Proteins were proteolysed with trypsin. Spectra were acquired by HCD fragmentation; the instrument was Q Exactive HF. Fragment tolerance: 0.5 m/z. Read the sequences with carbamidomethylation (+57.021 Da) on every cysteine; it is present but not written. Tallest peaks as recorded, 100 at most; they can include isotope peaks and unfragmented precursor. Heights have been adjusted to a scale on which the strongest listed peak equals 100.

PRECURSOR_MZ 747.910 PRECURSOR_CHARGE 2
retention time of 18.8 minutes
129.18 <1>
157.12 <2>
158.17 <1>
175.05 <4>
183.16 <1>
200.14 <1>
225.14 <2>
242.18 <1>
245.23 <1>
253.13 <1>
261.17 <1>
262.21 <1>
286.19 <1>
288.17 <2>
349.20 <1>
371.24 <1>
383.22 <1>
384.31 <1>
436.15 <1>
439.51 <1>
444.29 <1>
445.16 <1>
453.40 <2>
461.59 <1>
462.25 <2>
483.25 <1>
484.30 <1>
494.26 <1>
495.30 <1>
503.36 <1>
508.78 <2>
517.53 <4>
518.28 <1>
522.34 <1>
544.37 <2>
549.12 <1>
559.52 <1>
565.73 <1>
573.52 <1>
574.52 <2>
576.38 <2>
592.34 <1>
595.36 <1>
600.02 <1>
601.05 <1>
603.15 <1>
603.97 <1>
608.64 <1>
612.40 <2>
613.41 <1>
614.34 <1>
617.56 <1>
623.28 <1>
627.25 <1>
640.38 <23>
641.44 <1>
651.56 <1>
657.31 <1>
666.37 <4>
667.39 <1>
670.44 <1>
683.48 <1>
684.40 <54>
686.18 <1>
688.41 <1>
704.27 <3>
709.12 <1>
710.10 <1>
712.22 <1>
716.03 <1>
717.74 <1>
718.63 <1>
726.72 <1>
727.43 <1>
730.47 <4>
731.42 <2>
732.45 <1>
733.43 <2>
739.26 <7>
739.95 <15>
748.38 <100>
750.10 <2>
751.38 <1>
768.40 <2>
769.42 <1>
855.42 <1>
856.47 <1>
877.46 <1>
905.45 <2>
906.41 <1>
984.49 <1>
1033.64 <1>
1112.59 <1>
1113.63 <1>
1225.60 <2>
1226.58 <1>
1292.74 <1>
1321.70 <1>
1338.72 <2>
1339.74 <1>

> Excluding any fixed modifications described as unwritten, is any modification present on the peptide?
Nope.

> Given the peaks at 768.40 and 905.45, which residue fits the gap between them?
For a gap of 137.05, the match is histidine (H), with residue mass 137.06.

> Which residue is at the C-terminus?
Arginine [R].

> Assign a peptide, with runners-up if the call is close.
RLLQEQHQLSSR (99%)

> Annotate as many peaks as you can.
175.05  y(1)
462.25  y(4)
727.43  y(6)
855.42  y(7)
984.49  y(8)
1225.60  y(10)
1338.72  y(11)
640.38  b(5)
768.40  b(6)
905.45  b(7)
157.12  y(1)-H2O
253.13  b(2)-NH3
623.28  b(5)-NH3
612.40  a(5)
641.44  b(5) isotope
769.42  b(6) isotope
906.41  b(7) isotope
1226.58  y(10) isotope
1339.74  y(11) isotope